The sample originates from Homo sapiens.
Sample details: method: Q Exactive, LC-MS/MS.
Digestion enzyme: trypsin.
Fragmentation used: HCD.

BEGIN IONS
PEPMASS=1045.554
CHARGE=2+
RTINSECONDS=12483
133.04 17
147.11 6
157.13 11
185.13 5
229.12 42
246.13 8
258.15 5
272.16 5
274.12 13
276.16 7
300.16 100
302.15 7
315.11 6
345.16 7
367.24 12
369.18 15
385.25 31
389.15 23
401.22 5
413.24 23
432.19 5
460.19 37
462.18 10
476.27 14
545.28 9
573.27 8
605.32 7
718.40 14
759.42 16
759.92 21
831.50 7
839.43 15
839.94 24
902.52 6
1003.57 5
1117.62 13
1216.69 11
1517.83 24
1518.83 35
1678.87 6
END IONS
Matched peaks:
- 133.04: Imm-C(cam)
- 147.11: y1
- 157.13: internal AI-CO
- 185.13: internal AI
- 229.12: b2
- 246.13: internal IC(cam)-CO
- 258.15: y2-H2O
- 272.16: a3
- 274.12: internal IC(cam)
- 276.16: y2
- 300.16: b3
- 302.15: internal PGF
- 315.11: internal C(cam)PG
- 345.16: internal AIC(cam)
- 385.25: a4
- 401.22: internal PGFV
- 413.24: b4
- 460.19: internal N(deam)AIC(cam)
- 462.18: internal C(cam)PGF
- 476.27: y4
- 545.28: a5
- 573.27: b5
- 605.32: y5
- 718.40: y6
- 759.42: y14²⁺
- 759.92: y14²⁺ 13C
- 831.50: y7
- 839.43: y15²⁺
- 839.94: y15²⁺ 13C
- 902.52: y8
- 1003.57: y9
- 1117.62: y10
- 1216.69: y11
- 1517.83: y14
- 1518.83: y14 13C
ID: LN(deam)AIC(cam)PGFVNTAILESIEK
Assignment confidence: 99%
Alternatives: nothing close
Modifications: deamidation on N2 and carbamidomethylation on C5
Elemental formula: C93H152N22O30S
Calculated mass: 2089.0765 Da
Explained intensity: 90%
Protein match: 15-hydroxyprostaglandin dehydrogenase [NAD(+)] (HPGD, P15428)
Location: 178-196
Organism: Homo sapiens
Measured neutral mass: 2089.093 Da